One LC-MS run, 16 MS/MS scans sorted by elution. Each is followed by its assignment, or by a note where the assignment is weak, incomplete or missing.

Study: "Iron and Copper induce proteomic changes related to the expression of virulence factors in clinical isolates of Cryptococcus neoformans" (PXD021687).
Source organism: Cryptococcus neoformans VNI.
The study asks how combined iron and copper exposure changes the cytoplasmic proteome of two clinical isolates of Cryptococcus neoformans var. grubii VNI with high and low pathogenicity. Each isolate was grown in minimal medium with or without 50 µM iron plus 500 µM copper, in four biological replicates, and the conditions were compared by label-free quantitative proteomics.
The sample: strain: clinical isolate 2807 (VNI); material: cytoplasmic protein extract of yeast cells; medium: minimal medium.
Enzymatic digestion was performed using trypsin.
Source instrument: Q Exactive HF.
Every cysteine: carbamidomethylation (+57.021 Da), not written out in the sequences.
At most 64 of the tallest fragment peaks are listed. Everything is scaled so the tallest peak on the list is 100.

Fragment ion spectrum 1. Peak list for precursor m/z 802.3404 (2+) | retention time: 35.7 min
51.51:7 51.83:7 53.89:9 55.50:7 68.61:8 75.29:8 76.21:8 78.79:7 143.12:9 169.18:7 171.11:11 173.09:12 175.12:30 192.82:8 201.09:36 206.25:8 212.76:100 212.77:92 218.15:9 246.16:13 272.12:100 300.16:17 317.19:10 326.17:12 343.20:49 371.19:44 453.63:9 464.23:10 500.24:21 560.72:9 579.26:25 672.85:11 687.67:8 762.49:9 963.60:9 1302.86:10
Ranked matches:
1. AEAVESM(ox)YQDM(ox)AAR | high, 99%
PTMs: oxidation on M7 and oxidation on M11
Theoretical neutral mass: 1602.6654 Da
Error: +0.5 ppm
Bonds covered: 9 of 13
Stretches of unproven order: A1-E2, S6-Q9
Interpreted peaks: internal AV-CO (143.12) | internal AV (171.11) | a2 (173.09) | y1 (175.12) | b2 (201.09) | y2 (246.16) | b3 (272.12) | internal EAV (300.16) | y3 (317.19) | a4 (343.20) | b4 (371.19) | y4 (464.23) | b5 (500.24) | y5 (579.26)

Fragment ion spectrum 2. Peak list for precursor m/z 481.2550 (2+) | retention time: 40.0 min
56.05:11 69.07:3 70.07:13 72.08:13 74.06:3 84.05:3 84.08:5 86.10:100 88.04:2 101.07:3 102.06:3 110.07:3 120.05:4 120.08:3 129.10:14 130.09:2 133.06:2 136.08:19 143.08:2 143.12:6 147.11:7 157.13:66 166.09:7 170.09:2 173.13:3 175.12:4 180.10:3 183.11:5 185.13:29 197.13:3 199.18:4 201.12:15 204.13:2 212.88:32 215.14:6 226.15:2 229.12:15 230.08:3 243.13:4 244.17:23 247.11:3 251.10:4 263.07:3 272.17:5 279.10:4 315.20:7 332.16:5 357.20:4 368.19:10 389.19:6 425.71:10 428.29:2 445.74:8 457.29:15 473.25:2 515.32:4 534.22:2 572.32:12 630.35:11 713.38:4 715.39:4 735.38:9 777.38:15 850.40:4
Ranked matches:
1. ALM(ox)DSLAPK | high, 99%
PTMs: oxidation on M3
Theoretical neutral mass: 960.4950 Da
Error: +0.4 ppm
Bonds covered: 8 of 8
Stretches of unproven order: none
Interpreted peaks: immonium P (70.07) | immonium K-NH3 (84.08) | immonium L/I (86.10) | immonium D (88.04) | y1-H2O (129.10) | y1-NH3 (130.09) | y1 (147.11) | a2 (157.13) | internal SL-CO (173.13) | internal SL-H2O (183.11) | b2 (185.13) | internal SL (201.12) | y2-H2O (226.15) | y2 (244.17) | internal M(ox)D (263.07) | y3 (315.20) | b3 (332.16) | y7-CH4SO(2+) (357.20) | y7(2+) (389.19) | y4 (428.29) | y8(2+) (445.74) | y5 (515.32) | b5 (534.22) | y6 (630.35) | y7-CH4SO (713.38) | y7 (777.38)

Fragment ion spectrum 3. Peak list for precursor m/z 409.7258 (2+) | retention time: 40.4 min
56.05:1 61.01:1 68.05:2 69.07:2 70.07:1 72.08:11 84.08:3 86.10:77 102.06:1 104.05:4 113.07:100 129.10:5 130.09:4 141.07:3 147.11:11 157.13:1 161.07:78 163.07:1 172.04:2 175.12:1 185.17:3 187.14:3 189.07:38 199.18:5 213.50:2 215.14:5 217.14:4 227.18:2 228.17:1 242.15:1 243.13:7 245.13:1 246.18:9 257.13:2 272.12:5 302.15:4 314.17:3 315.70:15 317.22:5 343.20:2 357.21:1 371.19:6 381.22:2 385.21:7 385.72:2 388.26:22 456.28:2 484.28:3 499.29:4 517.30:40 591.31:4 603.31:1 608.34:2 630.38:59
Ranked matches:
1. GMIEAAVK | high, 99%
PTMs: none
Theoretical neutral mass: 817.4368 Da
Error: +0.3 ppm
Bonds covered: 7 of 7
Stretches of unproven order: none
Interpreted peaks: immonium V (72.08) | immonium K-NH3 (84.08) | immonium L/I (86.10) | immonium E (102.06) | immonium M (104.05) | y1-H2O (129.10) | y1-NH3 (130.09) | y1 (147.11) | a2 (161.07) | b2 (189.07) | internal IE-CO (215.14) | internal MI-CO (217.14) | y2-H2O (228.17) | internal AAV (242.15) | internal IE (243.13) | internal MI (245.13) | y2 (246.18) | internal EAA (272.12) | b3 (302.15) | internal IEA (314.17) | y6(2+) (315.70) | y3 (317.22) | internal EAAV (371.19) | y7(2+) (381.22) | internal IEAA (385.21) | y4 (388.26) | y5-H2O (499.29) | y5 (517.30) | y6 (630.38)

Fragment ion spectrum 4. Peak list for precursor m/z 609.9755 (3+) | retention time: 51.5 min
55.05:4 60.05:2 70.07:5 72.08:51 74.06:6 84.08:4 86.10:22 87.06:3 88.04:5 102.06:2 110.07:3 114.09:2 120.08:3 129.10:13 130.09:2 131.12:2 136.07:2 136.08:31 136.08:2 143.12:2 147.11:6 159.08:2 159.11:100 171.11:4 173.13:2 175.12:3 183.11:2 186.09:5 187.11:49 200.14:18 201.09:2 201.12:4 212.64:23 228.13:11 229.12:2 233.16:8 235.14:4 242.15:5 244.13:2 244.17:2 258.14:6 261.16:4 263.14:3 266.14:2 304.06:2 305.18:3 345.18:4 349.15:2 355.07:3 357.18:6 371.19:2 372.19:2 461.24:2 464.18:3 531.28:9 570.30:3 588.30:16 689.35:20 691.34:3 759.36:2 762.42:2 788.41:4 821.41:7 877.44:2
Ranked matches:
1. SVANYDKVYVTGPESAK | high, 99%
PTMs: none
Theoretical neutral mass: 1826.9050 Da
Error: -0.2 ppm
Bonds covered: 10 of 16
Stretches of unproven order: S1-V2, Y5-V8, P13-E14, S15-A16
Interpreted peaks: a1 (60.05) | immonium P (70.07) | immonium V (72.08) | y1(2+) (74.06) | immonium K-NH3 (84.08) | immonium N (87.06) | immonium D (88.04) | immonium E (102.06) | y1-H2O (129.10) | y1-NH3 (130.09) | immonium Y (136.08) | internal VA-CO (143.12) | y1 (147.11) | internal TG (159.08) | a2 (159.11) | internal VA (171.11) | internal AN (186.09) | b2 (187.11) | y2-H2O (200.14) | y2-NH3 (201.12) | internal VY-CO (235.14) | internal DK (244.13) | b3 (258.14) | internal VY (263.14) | y5(2+) (266.14) | y3 (305.18) | y7(2+) (345.18) | internal ANY (349.15) | b4 (372.19) | internal ANYD (464.18) | y5 (531.28) | y6 (588.30) | y7 (689.35) | y8 (788.41) | y15(2+) (821.41) | b8 (877.44)

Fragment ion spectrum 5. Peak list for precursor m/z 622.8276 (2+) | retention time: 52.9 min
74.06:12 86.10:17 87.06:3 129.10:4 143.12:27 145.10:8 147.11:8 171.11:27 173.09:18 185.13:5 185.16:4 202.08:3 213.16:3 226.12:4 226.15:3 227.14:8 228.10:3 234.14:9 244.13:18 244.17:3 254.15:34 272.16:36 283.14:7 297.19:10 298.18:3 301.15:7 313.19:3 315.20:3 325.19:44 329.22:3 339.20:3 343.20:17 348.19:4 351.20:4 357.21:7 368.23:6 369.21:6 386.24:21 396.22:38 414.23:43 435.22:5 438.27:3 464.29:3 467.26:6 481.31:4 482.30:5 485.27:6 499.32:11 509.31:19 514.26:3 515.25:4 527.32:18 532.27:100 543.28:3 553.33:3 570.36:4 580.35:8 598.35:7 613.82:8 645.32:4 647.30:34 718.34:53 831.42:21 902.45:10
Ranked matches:
1. GLTAALADPSNSK | high, 99%
PTMs: none
Theoretical neutral mass: 1243.6408 Da
Error: -0.1 ppm
Bonds covered: 11 of 12
Stretches of unproven order: G1-L2
Interpreted peaks: immonium T (74.06) | immonium L/I (86.10) | immonium N (87.06) | y1-H2O (129.10) | a2 (143.12) | internal TA-CO (145.10) | y1 (147.11) | b2 (171.11) | internal TA (173.09) | internal AL (185.13) | internal SN (202.08) | internal TAA-H2O (226.12) | y2 (234.14) | internal TAA (244.13) | a3 (244.17) | b3-H2O (254.15) | b3 (272.16) | a4 (315.20) | b4-H2O (325.19) | b4 (343.20) | y3 (348.19) | internal LTAA (357.21) | a5 (386.24) | b5-H2O (396.22) | b5 (414.23) | y4 (435.22) | a6 (499.32) | b6-H2O (509.31) | y5-H2O (514.26) | y5-NH3 (515.25) | b6 (527.32) | y5 (532.27) | a7 (570.36) | b7-H2O (580.35) | b7 (598.35) | prec-H2O(2+) (613.82) | y6 (647.30) | y7 (718.34) | y8 (831.42) | y9 (902.45)

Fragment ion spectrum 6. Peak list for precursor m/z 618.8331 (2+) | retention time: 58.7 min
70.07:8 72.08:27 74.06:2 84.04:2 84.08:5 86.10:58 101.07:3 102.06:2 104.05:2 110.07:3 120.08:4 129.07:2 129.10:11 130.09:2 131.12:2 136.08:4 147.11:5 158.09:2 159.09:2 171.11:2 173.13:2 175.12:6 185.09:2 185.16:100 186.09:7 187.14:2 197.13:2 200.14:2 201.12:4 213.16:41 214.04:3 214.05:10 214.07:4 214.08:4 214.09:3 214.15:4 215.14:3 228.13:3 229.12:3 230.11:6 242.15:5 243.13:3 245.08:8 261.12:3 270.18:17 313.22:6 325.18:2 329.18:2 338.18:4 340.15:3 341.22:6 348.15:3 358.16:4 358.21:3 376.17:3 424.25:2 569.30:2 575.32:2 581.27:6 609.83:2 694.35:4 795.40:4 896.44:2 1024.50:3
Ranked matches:
1. VIGATTLNEYR | high, 99%
PTMs: none
Theoretical neutral mass: 1235.6510 Da
Error: +0.5 ppm
Bonds covered: 9 of 10
Stretches of unproven order: N8-E9
Interpreted peaks: immonium V (72.08) | immonium T (74.06) | immonium E-H2O (84.04) | immonium L/I (86.10) | internal GA-CO (101.07) | immonium E (102.06) | internal GA (129.07) | immonium Y (136.08) | y1-NH3 (158.09) | internal IG (171.11) | y1 (175.12) | a2 (185.16) | internal TL-CO (187.14) | internal TL-H2O (197.13) | internal LN-CO (200.14) | b2 (213.16) | internal TL (215.14) | internal LN (228.13) | internal GAT (230.11) | internal IGA (242.15) | b3 (270.18) | a4 (313.22) | internal TLN (329.18) | y2 (338.18) | b4 (341.22) | b5-H2O (424.25) | y10(2+) (569.30) | y4 (581.27) | prec-H2O(2+) (609.83) | y5 (694.35) | y6 (795.40) | y7 (896.44) | y9 (1024.50)

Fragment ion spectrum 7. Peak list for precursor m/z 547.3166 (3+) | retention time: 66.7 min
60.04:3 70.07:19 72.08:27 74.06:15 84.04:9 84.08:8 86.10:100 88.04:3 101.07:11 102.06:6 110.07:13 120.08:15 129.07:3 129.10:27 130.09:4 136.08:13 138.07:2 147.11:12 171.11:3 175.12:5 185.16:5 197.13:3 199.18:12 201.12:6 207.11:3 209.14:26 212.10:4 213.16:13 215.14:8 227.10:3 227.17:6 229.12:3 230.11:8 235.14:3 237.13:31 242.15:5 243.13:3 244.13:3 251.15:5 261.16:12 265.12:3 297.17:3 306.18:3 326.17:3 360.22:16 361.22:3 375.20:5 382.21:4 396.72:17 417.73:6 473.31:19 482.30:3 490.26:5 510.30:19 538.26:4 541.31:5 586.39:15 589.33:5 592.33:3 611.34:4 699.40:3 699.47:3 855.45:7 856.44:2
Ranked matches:
1. KGGPGITQSDLLIVNK | high, 99%
PTMs: none
Theoretical neutral mass: 1638.9305 Da
Error: -1.5 ppm
Bonds covered: 9 of 15
Stretches of unproven order: K1-G3, P4-I6, Q8-D10
Interpreted peaks: immonium S (60.04) | immonium P (70.07) | immonium V (72.08) | y1(2+) (74.06) | immonium Q-NH3 (84.04) | immonium K-NH3 (84.08) | immonium L/I (86.10) | immonium D (88.04) | immonium Q (101.07) | y1-H2O (129.10) | y1-NH3 (130.09) | y1 (147.11) | internal GI (171.11) | internal IT-H2O (197.13) | internal LL-CO (199.18) | internal DL-CO (201.12) | internal GGP (212.10) | internal IT (215.14) | internal LL (227.17) | internal DL (229.12) | internal TQ (230.11) | y2-NH3 (244.13) | y2 (261.16) | b7-H2O(2+) (297.17) | b7(2+) (306.18) | y3 (360.22) | y4 (473.31) | a6 (482.30) | b6 (510.30) | prec-H2O(3+) (541.31) | y5 (586.39) | b7 (611.34) | y13(2+) (699.40) | y6 (699.47)

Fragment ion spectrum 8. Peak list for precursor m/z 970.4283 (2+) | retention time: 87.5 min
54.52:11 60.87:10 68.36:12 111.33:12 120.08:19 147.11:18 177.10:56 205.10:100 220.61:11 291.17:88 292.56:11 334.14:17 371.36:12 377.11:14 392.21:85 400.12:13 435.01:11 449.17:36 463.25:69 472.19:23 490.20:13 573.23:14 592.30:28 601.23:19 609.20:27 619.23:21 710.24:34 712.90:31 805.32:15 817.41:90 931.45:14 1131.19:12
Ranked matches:
1. GFEDCTIWNPQEATGSK | high, 99%
PTMs: only the fixed ones
Theoretical neutral mass: 1938.8418 Da
Error: +0.1 ppm
Bonds covered: 12 of 16
Stretches of unproven order: G1-F2, I7-W8, P10-Q11, G15-S16
Interpreted peaks: immonium F (120.08) | y1 (147.11) | a2 (177.10) | b2 (205.10) | y3 (291.17) | b3 (334.14) | internal DCT (377.11) | y4 (392.21) | b4 (449.17) | y5 (463.25) | internal DCTI (490.20) | y6 (592.30) | b5 (609.20) | b6 (710.24) | b7-H2O (805.32) | y8 (817.41) | y9 (931.45)

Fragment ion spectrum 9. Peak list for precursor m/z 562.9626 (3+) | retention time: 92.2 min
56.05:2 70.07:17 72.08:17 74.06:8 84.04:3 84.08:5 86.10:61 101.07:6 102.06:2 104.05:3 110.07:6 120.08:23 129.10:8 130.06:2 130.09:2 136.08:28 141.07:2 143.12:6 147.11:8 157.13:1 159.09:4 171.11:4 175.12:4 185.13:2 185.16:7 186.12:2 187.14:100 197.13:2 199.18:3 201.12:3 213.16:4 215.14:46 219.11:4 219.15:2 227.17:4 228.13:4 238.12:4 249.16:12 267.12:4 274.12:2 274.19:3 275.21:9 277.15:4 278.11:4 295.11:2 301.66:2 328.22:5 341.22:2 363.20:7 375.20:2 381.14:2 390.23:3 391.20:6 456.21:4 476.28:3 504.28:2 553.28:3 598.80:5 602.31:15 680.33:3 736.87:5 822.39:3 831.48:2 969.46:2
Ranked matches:
1. TLLYGGIFGYPDDKK | high, 99%
PTMs: none
Theoretical neutral mass: 1685.8665 Da
Error: -0.3 ppm
Bonds covered: 9 of 14
Stretches of unproven order: T1-L2, G5-I7, G9-Y10, P11-D12
Interpreted peaks: immonium P (70.07) | y1(2+) (74.06) | immonium K-NH3 (84.08) | immonium L/I (86.10) | immonium F (120.08) | y1-H2O (129.10) | y1-NH3 (130.09) | immonium Y (136.08) | internal GI-CO (143.12) | y1 (147.11) | internal GI (171.11) | a2 (187.14) | b2-H2O (197.13) | internal LL-CO (199.18) | b2 (215.14) | internal LL (227.17) | internal GGI (228.13) | internal LY-CO (249.16) | y2 (275.21) | internal LY (277.15) | internal YGG (278.11) | y5(2+) (301.66) | b3 (328.22) | internal GGIF (375.20) | y3 (390.23) | internal LYGG (391.20) | internal PDDK (456.21) | y11(2+) (598.80) | y5 (602.31) | y12(2+) (680.33) | y13(2+) (736.87) | y7 (822.39) | y8 (969.46)

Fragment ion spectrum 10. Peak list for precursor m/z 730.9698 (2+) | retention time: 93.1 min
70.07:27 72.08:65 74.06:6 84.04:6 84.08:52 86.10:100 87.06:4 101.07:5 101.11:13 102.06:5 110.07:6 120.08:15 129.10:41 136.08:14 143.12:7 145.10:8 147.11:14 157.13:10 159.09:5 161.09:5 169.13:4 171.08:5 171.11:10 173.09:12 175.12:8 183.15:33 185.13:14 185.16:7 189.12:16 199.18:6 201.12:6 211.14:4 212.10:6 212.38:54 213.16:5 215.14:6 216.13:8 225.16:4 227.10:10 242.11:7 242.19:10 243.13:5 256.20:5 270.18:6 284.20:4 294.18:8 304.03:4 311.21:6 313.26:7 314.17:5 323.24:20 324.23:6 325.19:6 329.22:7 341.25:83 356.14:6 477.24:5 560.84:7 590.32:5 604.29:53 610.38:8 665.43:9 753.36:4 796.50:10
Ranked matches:
1. KLVPNIPLQALVR | fairly high, 90%
PTMs: none
Theoretical neutral mass: 1459.9239 Da
Error: +0.8 ppm
Bonds covered: 4 of 12
Stretches of unproven order: K1-L2, P4-I6, P7-V12
Interpreted peaks: immonium P (70.07) | immonium V (72.08) | immonium Q-NH3 (84.04) | immonium K-NH3 (84.08) | immonium L/I (86.10) | immonium N (87.06) | immonium Q (101.07) | a1 (101.11) | internal AL-CO (157.13) | y1 (175.12) | internal IP-CO (183.15) | internal AL (185.13) | internal LV-CO (185.16) | internal IP (211.14) | internal PN (212.10) | internal LV (213.16) | b2-NH3 (225.16) | b2 (242.19) | internal ALV (284.20) | a3 (313.26) | b3-H2O (323.24) | b3-NH3 (324.23) | internal PNI (325.19) | b3 (341.25) | y10(2+) (560.84) | y11(2+) (610.38) | b6 (665.43) | y7 (796.50)

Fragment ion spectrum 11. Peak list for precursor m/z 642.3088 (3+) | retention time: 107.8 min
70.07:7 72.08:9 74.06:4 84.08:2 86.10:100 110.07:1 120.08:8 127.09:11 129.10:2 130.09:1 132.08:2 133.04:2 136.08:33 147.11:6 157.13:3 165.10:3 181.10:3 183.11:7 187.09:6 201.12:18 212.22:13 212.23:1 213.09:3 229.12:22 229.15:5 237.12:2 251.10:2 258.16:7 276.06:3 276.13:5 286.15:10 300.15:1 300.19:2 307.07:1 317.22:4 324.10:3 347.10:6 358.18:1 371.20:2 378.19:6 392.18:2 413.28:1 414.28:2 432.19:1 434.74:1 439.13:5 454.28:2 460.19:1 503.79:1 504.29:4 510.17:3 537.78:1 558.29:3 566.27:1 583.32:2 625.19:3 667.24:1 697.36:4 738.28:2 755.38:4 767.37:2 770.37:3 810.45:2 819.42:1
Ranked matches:
1. LDYCDAITYLNEHGIK | high, 99%
PTMs: only the fixed ones
Theoretical neutral mass: 1923.9037 Da
Error: +0.5 ppm
Bonds covered: 11 of 15
Stretches of unproven order: L1-D2, C4-D5, T8-Y9, G14-I15
Interpreted peaks: y1(2+) (74.06) | immonium K-NH3 (84.08) | immonium L/I (86.10) | immonium H (110.07) | y1-H2O (129.10) | y1-NH3 (130.09) | immonium C(cam) (133.04) | immonium Y (136.08) | y1 (147.11) | a2 (201.12) | b2 (229.12) | internal CD (276.06) | internal DAI (300.15) | y3-NH3 (300.19) | y3 (317.22) | internal YC (324.10) | internal CDA (347.10) | b3 (392.18) | internal DYC (439.13) | y4 (454.28) | internal CDAI (460.19) | internal YCDA (510.17) | y9(2+) (537.78) | y14(3+) (566.27) | y5 (583.32) | b5 (667.24) | y6 (697.36) | b6 (738.28) | y13(2+) (767.37) | y7 (810.45)

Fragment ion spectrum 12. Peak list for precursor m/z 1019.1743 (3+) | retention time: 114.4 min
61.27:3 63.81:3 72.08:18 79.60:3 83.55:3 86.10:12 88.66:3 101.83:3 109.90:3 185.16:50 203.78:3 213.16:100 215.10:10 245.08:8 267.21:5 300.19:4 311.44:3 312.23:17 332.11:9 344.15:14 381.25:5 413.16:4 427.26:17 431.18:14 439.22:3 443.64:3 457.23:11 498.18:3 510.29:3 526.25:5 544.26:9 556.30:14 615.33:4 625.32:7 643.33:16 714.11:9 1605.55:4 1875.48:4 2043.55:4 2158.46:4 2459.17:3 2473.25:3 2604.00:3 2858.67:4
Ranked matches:
1. LVVDESPSDDNSVAILHPNTM(ox)EALGLFR | low, 60%
Interpreted peaks: immonium V (72.08) | immonium L/I (86.10) | a2 (185.16) | b2 (213.16) | internal VD (215.10) | internal DE (245.08) | b3 (312.23) | internal DES (332.11) | internal VDE (344.15) | b4 (427.26) | internal VDES (431.18) | b5 (556.30) | a6 (615.33) | b6-H2O (625.32) | b6 (643.33)

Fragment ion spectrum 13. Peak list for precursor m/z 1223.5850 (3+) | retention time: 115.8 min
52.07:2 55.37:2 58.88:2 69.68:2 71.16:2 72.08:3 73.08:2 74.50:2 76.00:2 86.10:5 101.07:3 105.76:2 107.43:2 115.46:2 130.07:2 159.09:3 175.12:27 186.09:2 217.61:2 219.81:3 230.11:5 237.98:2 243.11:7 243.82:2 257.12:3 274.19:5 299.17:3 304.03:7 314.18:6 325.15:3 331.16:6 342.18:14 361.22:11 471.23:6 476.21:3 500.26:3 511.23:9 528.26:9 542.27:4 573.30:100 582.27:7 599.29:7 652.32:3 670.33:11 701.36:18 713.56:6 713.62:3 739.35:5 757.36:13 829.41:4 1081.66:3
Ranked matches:
1. QGGVWAASPGYNLSQQEQNAITQTYFQQPDSVR | fairly high, 90%
PTMs: none
Theoretical neutral mass: 3667.7292 Da
Error: +1.1 ppm
Bonds covered: 13 of 32
Stretches of unproven order: Q1-G2, P9-F26, P29-D30
Interpreted peaks: immonium V (72.08) | immonium L/I (86.10) | a1 (101.07) | immonium W (159.09) | y1 (175.12) | b2 (186.09) | y4-NH3(2+) (230.11) | b3 (243.11) | internal QQ (257.12) | y2 (274.19) | internal NAI (299.17) | a4 (314.18) | b4-NH3 (325.15) | internal TQT (331.16) | b4 (342.18) | y3 (361.22) | a5 (500.26) | b5-NH3 (511.23) | b5 (528.26) | y5 (573.30) | b6-NH3 (582.27) | b6 (599.29) | b7-H2O (652.32) | b7 (670.33) | y6 (701.36) | b8-H2O (739.35) | b8 (757.36) | y7 (829.41)

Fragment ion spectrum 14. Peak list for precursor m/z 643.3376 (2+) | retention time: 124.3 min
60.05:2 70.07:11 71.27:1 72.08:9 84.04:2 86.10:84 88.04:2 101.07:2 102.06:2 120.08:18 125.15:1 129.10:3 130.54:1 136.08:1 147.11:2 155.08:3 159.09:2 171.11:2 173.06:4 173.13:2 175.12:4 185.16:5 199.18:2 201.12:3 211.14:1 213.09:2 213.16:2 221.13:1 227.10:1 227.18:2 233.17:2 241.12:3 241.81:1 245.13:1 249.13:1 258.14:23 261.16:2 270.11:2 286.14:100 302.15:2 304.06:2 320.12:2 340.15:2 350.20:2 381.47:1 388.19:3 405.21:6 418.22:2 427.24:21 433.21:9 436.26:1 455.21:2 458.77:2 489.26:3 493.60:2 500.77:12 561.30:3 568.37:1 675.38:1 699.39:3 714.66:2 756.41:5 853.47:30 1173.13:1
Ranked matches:
1. DGLFPGPLAGWR | high, 99%
PTMs: none
Theoretical neutral mass: 1284.6615 Da
Error: -0.7 ppm
Bonds covered: 8 of 11
Stretches of unproven order: D1-G2, P7-L8, G10-W11
Interpreted peaks: immonium P (70.07) | immonium L/I (86.10) | a1 (88.04) | immonium F (120.08) | internal PG (155.08) | immonium W (159.09) | internal GL (171.11) | b2 (173.06) | y1 (175.12) | internal PL (211.14) | internal LF-CO (233.17) | internal FP (245.13) | a3 (258.14) | internal LF (261.16) | b3 (286.14) | internal FPG (302.15) | y6(2+) (350.20) | a4 (405.21) | y3 (418.22) | y8(2+) (427.24) | b4 (433.21) | internal PGPLA (436.26) | y4 (489.26) | y9(2+) (500.77) | y6 (699.39) | y7 (756.41) | y8 (853.47)

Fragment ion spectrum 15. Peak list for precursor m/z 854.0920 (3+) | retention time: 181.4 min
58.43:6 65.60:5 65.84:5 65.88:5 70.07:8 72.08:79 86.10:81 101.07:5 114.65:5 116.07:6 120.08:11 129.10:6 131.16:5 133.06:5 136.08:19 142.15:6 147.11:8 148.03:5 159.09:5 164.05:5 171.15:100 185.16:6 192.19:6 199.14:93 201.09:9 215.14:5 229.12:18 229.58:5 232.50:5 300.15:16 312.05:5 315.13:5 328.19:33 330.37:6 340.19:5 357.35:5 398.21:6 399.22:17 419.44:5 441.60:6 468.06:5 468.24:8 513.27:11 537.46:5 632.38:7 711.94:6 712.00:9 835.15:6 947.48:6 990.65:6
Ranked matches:
1. VVEANGEELDSLYSAIVEIMNHK | fairly high, 90%
PTMs: none
Theoretical neutral mass: 2559.2527 Da
Error: +0.6 ppm
Bonds covered: 6 of 22
Stretches of unproven order: G6-M20, N21-H22
Interpreted peaks: immonium V (72.08) | immonium L/I (86.10) | y1-H2O (129.10) | immonium Y (136.08) | y1 (147.11) | a2 (171.15) | b2 (199.14) | internal EA (201.09) | internal VE (229.12) | internal VEA (300.15) | internal EAN (315.13) | b3 (328.19) | y3 (398.21) | b4 (399.22) | b5 (513.27)

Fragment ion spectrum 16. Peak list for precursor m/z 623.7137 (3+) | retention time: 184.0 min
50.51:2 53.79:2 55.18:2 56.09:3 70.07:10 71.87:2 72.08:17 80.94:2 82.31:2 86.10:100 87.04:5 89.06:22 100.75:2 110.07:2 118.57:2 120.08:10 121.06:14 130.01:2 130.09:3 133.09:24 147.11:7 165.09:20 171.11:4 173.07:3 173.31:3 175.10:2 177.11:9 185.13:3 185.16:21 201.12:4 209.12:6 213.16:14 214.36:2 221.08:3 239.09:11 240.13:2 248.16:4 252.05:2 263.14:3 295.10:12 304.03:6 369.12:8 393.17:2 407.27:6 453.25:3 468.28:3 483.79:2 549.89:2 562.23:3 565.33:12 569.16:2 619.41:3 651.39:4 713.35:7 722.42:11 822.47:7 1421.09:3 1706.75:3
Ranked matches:
1. IVPPVLPFALGSLGFLTK | fairly high, 90%
PTMs: none
Theoretical neutral mass: 1868.1175 Da
Error: +0.9 ppm
Bonds covered: 8 of 17
Stretches of unproven order: I1-V2, V5-L6, P7-A9, G11-L13, G14-L16
Interpreted peaks: immonium P (70.07) | immonium V (72.08) | immonium L/I (86.10) | immonium F (120.08) | y1-NH3 (130.09) | y1 (147.11) | internal LG (171.11) | internal AL (185.13) | a2 (185.16) | internal SL (201.12) | b2 (213.16) | y2 (248.16) | b4 (407.27) | y9(2+) (468.28) | y5 (565.33) | b6 (619.41) | internal PPVLPF (651.39) | y8 (822.47)